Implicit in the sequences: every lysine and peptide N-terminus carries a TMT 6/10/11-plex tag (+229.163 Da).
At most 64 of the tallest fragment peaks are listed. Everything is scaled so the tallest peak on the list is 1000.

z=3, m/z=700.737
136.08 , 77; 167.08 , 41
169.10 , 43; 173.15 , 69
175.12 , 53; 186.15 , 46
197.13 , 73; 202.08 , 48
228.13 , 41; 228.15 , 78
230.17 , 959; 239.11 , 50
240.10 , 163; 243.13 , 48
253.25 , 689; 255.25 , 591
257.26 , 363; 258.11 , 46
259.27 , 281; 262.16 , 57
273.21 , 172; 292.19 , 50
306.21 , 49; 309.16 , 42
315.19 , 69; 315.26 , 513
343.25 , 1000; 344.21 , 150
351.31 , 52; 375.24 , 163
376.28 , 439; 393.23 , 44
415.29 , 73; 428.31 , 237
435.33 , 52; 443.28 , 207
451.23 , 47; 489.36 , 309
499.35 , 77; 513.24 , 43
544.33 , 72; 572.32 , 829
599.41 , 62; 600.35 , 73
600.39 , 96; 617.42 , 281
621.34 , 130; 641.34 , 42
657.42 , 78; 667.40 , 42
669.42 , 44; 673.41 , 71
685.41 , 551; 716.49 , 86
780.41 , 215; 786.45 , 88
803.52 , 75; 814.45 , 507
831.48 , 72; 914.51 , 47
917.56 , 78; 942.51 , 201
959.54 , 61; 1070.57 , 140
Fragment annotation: [(376.28, "y1 +K"), (489.36, "y2 +L"), (617.42, "y3 +Q"), (716.49, "y4 +V"), (803.52, "y5 +S"), (917.56, "y6 +N"), (344.21, "b1 +N"), (443.28, "b2 +V"), (572.32, "b3 +E"), (685.41, "b4 +L"), (814.45, "b5 +E"), (942.51, "b6 +Q"), (1070.57, "b7 +Q"), (599.41, "y3-H2O"), (600.39, "y3-NH3"), (667.40, "b4-H2O"), (415.29, "a2"), (544.33, "a3"), (786.45, "a5"), (914.51, "a6"), (230.17, "tag ion")]
Peptide candidates:
1. NVELEQQLNSVQLK, 90%
Theoretical neutral mass: 2099.1992 Da | Cleavages seen: 13 of 13 | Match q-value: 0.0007 | Protein: Uncharacterized protein (KIW84_074098, A0A9D4VSV0) | Location: 506-519 | Taxon: Pisum sativum | Residues the ladder does not order: none

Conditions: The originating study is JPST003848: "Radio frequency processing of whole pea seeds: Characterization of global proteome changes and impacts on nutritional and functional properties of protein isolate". Species of origin: Lathyrus oleraceus subsp. oleraceus. The sample: material: seed protein isolate. Enzyme: trypsin. Instrument = Q Exactive.